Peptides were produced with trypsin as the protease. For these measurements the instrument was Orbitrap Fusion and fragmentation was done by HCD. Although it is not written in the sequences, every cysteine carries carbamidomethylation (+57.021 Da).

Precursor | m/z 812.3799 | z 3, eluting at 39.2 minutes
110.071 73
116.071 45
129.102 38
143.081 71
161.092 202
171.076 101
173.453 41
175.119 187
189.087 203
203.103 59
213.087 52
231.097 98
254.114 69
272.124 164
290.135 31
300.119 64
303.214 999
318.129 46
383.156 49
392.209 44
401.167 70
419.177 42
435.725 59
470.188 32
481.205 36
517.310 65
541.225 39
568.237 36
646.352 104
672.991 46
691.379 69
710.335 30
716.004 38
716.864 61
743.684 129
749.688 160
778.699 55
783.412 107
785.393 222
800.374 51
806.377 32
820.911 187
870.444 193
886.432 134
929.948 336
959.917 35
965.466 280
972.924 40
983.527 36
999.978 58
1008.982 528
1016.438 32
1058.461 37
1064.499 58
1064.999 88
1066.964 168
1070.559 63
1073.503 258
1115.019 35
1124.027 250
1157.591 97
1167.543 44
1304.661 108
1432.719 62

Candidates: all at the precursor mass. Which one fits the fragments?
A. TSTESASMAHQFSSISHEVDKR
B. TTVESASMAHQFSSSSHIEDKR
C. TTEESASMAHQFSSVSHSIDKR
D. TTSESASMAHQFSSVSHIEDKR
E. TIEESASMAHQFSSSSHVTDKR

Result: A, TSTESASMAHQFSSISHEVDKR.

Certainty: 0.99
Explained peaks: 110.07 (immonium H); 161.09 (a2); 171.08 (b2-H2O); 175.12 (y1); 189.09 (b2); 203.10 (internal TE-CO); 213.09 (internal TE-H2O); 231.10 (internal TE); 272.12 (b3-H2O); 290.14 (b3); 300.12 (internal STE-H2O); 303.21 (y2); 318.13 (internal STE); 392.21 (y6++); 401.17 (b4-H2O); 419.18 (b4); 435.73 (y7++); 481.21 (internal HEVD); 517.31 (y4); 646.35 (y5); 716.00 (y19+++); 716.86 (y12++); 749.69 (y20+++); 778.70 (y21+++); 783.41 (y6); 785.39 (y13++); 806.38 (parent-H2O+++); 820.91 (y14++); 870.44 (y7); 886.43 (y15++); 929.95 (y16++); 959.92 (b18++); 965.47 (y17++); 983.53 (y8); 999.98 (y18-H2O++); 1008.98 (y18++); 1064.50 (y19-H2O++); 1065.00 (y19-NH3++); 1066.96 (b20++); 1070.56 (y9); 1073.50 (y19++); 1115.02 (y20-H2O++); 1124.03 (y20++); 1157.59 (y10); 1167.54 (y21++); 1304.66 (y11); 1432.72 (y12)